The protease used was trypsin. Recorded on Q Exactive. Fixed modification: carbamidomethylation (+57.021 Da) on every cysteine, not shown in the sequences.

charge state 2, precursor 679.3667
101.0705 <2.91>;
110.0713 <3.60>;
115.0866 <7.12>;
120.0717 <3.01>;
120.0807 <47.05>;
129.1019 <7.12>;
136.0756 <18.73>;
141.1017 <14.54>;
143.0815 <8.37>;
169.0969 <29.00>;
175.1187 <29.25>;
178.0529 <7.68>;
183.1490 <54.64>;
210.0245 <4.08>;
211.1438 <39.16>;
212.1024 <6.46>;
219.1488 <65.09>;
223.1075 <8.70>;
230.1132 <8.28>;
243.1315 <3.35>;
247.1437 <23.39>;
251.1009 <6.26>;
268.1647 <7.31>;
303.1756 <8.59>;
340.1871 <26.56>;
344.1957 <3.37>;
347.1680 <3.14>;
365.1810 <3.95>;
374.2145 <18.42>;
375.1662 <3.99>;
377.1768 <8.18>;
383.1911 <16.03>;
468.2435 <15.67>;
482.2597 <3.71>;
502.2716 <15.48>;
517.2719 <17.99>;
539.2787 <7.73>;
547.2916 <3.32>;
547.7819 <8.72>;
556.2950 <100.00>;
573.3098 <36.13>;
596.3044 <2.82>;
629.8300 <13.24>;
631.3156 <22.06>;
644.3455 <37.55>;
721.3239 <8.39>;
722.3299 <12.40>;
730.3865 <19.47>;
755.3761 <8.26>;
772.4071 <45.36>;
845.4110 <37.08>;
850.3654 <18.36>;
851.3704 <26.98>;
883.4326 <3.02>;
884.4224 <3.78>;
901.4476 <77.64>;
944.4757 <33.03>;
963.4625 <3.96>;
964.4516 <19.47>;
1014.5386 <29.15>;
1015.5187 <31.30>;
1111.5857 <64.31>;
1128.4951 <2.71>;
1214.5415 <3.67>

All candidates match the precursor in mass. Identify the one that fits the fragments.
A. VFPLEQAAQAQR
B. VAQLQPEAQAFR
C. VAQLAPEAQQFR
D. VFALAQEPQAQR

It's A: VFPLEQAAQAQR.

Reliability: 99%
Annotated peaks:
ion	m/z
y1+	175.1187
y2+	303.1756
y3+	374.2145
y4+	502.2716
y5+	573.3098
y6+	644.3455
y7+	772.4071
y8+	901.4476
y9+	1014.5386
y10+	1111.5857
y10++	556.2950
y11++	629.8300
b2+	247.1437
b3+	344.1957
y7-NH3+	755.3761
y8-H2O+	883.4326
y8-NH3+	884.4224
y10-H2O++	547.2916
y10-NH3++	547.7819
a2+	219.1488
int AA-CO	115.0866
int AA	143.0815
int PL-CO	183.1490
int PL	211.1438
int LE	243.1315
int PLE	340.1871
int PLEQ	468.2435
int PLEQA	539.2787
imm Q	101.0705
imm F	120.0807
Probable co-eluting peptide: VFPAVDVNPSGTR, charge 2, m/z 679.86; its peaks: y5+ 517.2719, y6+ 631.3156, y7+ 730.3865, y8+ 845.4110, y9+ 944.4757, y10+ 1015.5187